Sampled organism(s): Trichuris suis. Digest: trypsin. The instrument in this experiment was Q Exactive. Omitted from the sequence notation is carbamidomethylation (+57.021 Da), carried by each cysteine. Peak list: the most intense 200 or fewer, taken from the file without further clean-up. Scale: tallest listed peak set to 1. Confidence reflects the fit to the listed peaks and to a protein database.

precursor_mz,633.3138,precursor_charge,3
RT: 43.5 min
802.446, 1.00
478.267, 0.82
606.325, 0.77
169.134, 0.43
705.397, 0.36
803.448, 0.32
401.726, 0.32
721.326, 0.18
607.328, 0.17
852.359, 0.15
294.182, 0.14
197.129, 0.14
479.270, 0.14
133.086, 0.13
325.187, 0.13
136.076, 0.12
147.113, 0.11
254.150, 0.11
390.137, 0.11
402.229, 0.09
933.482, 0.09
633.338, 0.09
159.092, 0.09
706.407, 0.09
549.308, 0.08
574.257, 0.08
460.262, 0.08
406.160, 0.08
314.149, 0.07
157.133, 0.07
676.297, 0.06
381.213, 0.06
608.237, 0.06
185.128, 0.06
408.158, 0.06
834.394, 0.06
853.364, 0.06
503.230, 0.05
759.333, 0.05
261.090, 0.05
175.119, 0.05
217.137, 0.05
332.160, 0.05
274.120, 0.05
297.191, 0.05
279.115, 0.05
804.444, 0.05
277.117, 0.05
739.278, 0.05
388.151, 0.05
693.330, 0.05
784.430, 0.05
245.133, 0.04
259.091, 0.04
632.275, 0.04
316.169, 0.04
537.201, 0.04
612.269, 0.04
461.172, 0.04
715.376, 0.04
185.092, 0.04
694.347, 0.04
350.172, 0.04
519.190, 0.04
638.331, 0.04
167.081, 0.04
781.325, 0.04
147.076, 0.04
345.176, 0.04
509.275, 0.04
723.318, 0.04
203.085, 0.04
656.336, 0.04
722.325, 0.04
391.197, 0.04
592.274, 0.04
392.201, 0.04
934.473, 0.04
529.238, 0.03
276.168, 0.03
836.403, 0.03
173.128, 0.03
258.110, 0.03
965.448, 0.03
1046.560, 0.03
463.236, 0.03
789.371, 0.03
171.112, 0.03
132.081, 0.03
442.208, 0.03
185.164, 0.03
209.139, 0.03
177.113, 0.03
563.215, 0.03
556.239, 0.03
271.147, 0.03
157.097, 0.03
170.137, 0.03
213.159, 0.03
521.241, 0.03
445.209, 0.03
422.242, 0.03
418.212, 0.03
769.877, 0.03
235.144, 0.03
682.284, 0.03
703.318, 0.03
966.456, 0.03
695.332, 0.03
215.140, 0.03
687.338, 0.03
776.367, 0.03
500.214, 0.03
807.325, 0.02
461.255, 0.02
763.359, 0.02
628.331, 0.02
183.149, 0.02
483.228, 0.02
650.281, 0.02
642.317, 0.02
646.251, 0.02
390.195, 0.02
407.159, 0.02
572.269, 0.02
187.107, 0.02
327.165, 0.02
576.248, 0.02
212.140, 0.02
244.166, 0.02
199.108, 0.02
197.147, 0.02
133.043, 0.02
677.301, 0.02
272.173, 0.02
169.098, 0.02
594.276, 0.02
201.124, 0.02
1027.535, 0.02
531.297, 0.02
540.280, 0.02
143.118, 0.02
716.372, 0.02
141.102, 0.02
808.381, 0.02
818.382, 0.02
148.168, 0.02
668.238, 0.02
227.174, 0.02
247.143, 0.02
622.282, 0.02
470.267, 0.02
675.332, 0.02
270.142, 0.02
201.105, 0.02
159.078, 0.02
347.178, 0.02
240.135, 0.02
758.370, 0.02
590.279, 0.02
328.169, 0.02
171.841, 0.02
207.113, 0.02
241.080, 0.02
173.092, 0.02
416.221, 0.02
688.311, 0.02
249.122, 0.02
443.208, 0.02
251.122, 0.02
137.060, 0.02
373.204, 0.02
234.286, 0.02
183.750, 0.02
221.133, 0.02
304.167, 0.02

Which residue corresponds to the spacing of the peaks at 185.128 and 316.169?
Here the gap is 131.041, a match for methionine (M) with its residue mass of 131.040.

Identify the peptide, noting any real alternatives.
LAMQ[+0.9840]EFMLMPVGAPSFK
ID confidence: high

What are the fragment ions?
802.446 y8
478.267 y4
606.325 y6
169.134 internal PV-CO
705.397 y7
803.448 y8 13C
401.726 y8++
721.326 b6
607.328 y6 13C
852.359 b7
294.182 y2
197.129 internal PV
479.270 y4 13C
325.187 internal PVGA
147.113 y1
254.150 internal PVG
402.229 y8++ 13C
933.482 y9
549.308 y5
574.257 b5
406.160 internal Q[+0.9840]EF
314.149 internal PSF-H2O
157.133 a2
381.213 y3
185.128 b2
408.158 internal EFM
853.364 b7 13C
261.090 internal MQ[+0.9840]
217.137 internal ML-CO
332.160 internal PSF
279.115 internal FM
804.444 y8 13C2
277.117 internal EF
388.151 internal Q[+0.9840]EF-H2O
693.330 a6
784.430 y8-H2O
245.133 internal ML
259.091 internal Q[+0.9840]E
316.169 b3
537.201 internal MQ[+0.9840]EF
461.172 internal AMQ[+0.9840]E
185.092 internal PS
167.081 internal PS-H2O
509.275 internal PVGAPS
203.085 internal AM
722.325 b6 13C
392.201 internal FML
965.448 b8
1046.560 y10
556.239 b5-H2O
157.097 internal VG
170.137 internal PV-CO 13C
521.241 internal EFML
445.209 b4
422.242 internal PVGAP
703.318 b6-H2O
966.456 b8 13C
169.098 internal AP
531.297 y5-H2O
141.102 internal AP-CO
328.169 internal MPV
241.080 internal Q[+0.9840]E-H2O
249.122 internal EF-CO
251.122 internal FM-CO

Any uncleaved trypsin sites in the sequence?
Zero.

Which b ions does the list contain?
b2, b3, b4, b5, b6, b7 and b8.

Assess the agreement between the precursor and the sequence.
We calculate m/z 633.3135, so the error is +0.4 ppm.

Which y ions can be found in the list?
y1, y2, y3, y4, y5, y6, y7, y8, y9 and y10.